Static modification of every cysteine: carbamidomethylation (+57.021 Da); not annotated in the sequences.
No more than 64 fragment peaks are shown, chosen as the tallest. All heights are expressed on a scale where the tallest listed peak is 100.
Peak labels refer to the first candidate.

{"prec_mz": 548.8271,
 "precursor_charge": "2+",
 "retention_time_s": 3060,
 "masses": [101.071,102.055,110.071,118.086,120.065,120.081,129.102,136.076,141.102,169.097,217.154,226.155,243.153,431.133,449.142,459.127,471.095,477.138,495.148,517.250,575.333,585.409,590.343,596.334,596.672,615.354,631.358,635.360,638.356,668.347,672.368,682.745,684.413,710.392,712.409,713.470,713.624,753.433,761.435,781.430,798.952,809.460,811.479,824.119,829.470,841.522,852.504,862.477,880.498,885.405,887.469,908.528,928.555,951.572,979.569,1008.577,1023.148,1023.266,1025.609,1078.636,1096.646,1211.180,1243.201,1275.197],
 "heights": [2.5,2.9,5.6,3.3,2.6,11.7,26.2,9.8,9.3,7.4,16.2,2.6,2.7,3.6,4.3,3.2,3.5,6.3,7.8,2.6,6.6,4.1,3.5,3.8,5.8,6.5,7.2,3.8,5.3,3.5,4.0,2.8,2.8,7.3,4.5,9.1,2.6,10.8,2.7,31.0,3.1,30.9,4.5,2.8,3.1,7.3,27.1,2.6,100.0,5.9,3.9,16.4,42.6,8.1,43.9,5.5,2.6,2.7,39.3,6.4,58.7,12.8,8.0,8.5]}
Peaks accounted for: 880.498 = b8 | 1096.646 = parent | 979.569 = b9 | 928.555 = y8 | 1025.609 = y9 | 781.430 = b7 | 852.504 = a8 | 217.154 = y2 | 753.433 = a7 | 141.102 = a2 | 713.470 = y6 | 951.572 = a9 | 169.097 = b2 | 841.522 = y7 | 710.392 = int(PSQQRL) | 1008.577 = y9-NH3 | 585.409 = y5 | 668.347 = b6 | 118.086 = y1 | 101.071 = imm Q
Best match: APSQQRLVVV (prob. 99%)
Molecular formula: C48H85N15O14
Precursor mass error: -0.4 ppm
Intensity explained: 62%
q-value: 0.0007
Source protein: Cytosolic iron-sulfur assembly component 3 (CIAO3, Q9H6Q4)
Location: 105-114
Precursor neutral mass: 1095.640 Da

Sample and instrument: Sample: Homo sapiens. Proteolytic digestion was not part of the sample preparation. What were the spectra measured on? Orbitrap Fusion Lumos.